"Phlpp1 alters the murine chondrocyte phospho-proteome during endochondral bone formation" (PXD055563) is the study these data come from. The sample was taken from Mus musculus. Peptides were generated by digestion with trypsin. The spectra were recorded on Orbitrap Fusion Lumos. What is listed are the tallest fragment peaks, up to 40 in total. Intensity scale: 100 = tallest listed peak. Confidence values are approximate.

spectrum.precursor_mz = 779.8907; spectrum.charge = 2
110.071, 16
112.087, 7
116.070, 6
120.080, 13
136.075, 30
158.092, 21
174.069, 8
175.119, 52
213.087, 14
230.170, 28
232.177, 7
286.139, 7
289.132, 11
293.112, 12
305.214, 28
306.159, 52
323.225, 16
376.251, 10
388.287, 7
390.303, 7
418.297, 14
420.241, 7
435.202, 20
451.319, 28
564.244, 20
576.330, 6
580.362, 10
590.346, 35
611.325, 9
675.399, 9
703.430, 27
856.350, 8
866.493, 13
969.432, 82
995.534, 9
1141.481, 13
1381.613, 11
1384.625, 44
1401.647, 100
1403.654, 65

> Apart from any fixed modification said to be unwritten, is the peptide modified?
Yes, it is modified: a TMTpro tag on the N-terminus.

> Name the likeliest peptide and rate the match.
[TMTpro]-LGDLYEEEMR, almost certain, 99%

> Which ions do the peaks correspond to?
112.087 immonium R-NH3, 136.075 immonium Y, 158.092 y1-NH3+, 175.119 y1+, 286.139 int(GDL), 289.132 y2-NH3+, 293.112 int(YE), 305.214 cleaved tag, 306.159 y2+, 390.303 a1+, 418.297 b1+, 435.202 y3+, 564.244 y4+, 590.346 b3+, 703.430 b4+, 856.350 y6+, 866.493 b5+, 969.432 y7+, 995.534 b6+, 1141.481 y9+

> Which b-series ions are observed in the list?
b1, b3, b4, b5 and b6.

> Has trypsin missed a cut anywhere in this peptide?
Missed sites: 0.